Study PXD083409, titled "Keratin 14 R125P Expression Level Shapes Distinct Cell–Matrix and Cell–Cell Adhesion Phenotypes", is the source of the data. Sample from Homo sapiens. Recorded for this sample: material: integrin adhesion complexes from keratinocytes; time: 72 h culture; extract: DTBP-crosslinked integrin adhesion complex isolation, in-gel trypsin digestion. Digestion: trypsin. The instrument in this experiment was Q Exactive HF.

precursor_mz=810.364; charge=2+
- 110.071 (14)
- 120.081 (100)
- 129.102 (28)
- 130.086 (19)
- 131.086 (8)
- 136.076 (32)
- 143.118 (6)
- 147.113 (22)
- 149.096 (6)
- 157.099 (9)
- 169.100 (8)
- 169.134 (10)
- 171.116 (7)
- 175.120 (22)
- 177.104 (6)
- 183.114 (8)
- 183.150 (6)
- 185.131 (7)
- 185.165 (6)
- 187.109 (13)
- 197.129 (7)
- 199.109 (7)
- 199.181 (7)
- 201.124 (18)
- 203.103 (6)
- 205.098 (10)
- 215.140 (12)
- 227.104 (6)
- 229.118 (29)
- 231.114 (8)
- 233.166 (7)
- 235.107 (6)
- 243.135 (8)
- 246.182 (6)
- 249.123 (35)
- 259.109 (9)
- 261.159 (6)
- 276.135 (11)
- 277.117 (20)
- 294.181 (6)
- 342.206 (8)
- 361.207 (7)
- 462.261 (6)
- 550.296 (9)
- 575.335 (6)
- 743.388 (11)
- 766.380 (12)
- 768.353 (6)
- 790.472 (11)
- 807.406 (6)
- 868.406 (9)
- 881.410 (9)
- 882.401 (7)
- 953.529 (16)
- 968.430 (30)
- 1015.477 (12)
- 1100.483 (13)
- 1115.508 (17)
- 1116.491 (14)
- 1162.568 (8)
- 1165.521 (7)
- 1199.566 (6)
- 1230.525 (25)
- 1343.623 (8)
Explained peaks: 120.081: imm. F, 249.123: a2, 968.430: y8, 1230.525: y10, 175.120: y1, 277.117: b2, 1115.508: y9, 766.380: y6, 550.296: y4, 881.410: y7, 259.109: b2-H2O, 1343.623: y11
Call: EFIDFSDTDEVFR [high, 99%]
Molecular formula: C73H102N16O26
Monoisotopic mass: 1618.7151 Da
Explained intensity: 36%
Cleavages seen: 8 of 12
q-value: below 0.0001
Neutral mass: 1618.713 Da